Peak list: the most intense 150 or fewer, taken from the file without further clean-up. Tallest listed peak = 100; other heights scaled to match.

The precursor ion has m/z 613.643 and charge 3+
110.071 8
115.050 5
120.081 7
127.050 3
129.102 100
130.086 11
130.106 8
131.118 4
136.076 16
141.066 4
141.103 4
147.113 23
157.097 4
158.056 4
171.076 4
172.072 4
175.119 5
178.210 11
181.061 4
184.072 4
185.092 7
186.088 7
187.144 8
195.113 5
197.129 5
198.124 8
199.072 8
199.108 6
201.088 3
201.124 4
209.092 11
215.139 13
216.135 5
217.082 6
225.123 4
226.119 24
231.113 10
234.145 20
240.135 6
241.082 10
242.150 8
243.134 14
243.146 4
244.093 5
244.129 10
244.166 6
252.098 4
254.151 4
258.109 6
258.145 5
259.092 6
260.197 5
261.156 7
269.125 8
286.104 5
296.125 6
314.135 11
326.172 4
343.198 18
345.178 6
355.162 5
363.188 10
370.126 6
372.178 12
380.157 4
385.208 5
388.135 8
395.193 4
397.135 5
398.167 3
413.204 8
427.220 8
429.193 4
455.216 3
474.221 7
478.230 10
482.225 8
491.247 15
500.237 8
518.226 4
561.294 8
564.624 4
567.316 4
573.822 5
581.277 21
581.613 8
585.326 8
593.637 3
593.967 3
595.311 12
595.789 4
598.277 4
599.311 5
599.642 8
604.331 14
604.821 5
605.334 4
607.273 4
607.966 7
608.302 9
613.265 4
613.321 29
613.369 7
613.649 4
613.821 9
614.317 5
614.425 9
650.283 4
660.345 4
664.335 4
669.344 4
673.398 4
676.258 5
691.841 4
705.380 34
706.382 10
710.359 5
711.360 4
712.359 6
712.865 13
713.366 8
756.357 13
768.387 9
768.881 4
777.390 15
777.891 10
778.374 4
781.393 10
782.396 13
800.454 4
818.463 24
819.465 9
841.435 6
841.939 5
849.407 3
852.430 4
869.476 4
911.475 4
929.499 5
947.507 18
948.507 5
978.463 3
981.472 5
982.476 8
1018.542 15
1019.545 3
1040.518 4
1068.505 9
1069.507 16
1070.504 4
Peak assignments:
y1 +K 147.113
y2 +S 234.145
y3 +E 363.188
y4 +Q 491.247
y5 +I 604.331
y6 +T 705.380
y7 +L 818.463
y8 +E 947.507
y9 +A 1018.542
y10(2+) +K 573.822
y12(2+) +YD 712.865
y13(2+) +E 777.390
y14(2+) +K 841.435
y14(3+) 561.294
y1-H2O 129.102
y1-NH3 130.086
y2-H2O 216.135
y3-H2O 345.178
y4-NH3 474.221
y7-H2O 800.454
y8-H2O 929.499
y13-H2O(2+) 768.387
parent(3+) 613.321
int. TIQ 343.198
int. YDKA 478.230
immonium Y 136.076
y1-H2O 13C 130.106
y5 13C 605.334
parent(3+) 13C 613.649
y6 13C 706.382
y12(2+) 13C 713.366
y13-H2O(2+) 13C 768.881
y13(2+) 13C 777.891
y7 13C 819.465
y14(2+) 13C 841.939
y8 13C 948.507
y9 13C 1019.545
ID: (ac)-NKEYDKAELTIQESK picked at isotope +1
Confidence: 60%
Runners-up: (ac)-N(deam)KEYDKAELTIQESK - 30%

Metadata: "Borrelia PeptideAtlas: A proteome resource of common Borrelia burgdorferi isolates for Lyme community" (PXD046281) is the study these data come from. Organism of origin: Borreliella burgdorferi. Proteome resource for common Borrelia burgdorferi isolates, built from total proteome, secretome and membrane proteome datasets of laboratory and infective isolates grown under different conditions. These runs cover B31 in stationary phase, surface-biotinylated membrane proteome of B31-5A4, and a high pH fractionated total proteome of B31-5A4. The sample: run type: fraction series; strain: B31-5A4; extract: total proteome, high pH reversed-phase fractionation; fraction: fraction 7.